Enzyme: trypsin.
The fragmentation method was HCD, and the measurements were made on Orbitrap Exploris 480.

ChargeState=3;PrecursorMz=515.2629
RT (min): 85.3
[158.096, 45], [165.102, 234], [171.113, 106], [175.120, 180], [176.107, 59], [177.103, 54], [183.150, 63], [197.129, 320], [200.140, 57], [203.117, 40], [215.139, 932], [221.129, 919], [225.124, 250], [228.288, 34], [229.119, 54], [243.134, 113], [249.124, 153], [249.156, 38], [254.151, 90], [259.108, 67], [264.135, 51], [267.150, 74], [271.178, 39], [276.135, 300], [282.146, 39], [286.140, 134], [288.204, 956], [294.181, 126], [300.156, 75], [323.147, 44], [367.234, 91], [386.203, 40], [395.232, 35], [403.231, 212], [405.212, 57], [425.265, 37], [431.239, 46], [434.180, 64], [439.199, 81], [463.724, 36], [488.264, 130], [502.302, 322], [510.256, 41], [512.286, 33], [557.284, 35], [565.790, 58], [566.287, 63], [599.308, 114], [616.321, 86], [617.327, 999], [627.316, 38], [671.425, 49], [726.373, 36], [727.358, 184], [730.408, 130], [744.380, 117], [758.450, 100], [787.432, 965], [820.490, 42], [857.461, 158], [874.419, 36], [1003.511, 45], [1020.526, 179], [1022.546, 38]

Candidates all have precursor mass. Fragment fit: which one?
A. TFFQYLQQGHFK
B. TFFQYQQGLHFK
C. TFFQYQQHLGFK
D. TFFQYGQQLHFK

Choice A (TFFQYLQQGHFK). How many b and y ions match? 8 for A, 5 for B, 5 for C and 5 for D.

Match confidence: 99%
Fragment assignments: 221.13 = a2, 727.36 = y6-NH3, 1020.53 = y8, 857.46 = y7, 249.12 = b2, 488.26 = y4, 294.18 = y2, 744.38 = y6, 616.32 = y5, 439.20 = FQY internal, 566.29 = y9-NH3(2+), 405.21 = QYL internal, 431.24 = y3, 1003.51 = y8-NH3, 323.15 = QGH internal
Probably co-isolated: ELGLDVDLR (2+, m/z 515.28): 175.12 = y1, 243.13 = b2, 288.20 = y2, 300.16 = b3, 403.23 = y3, 502.30 = y4, 617.33 = y5, 730.41 = y6, 787.43 = y7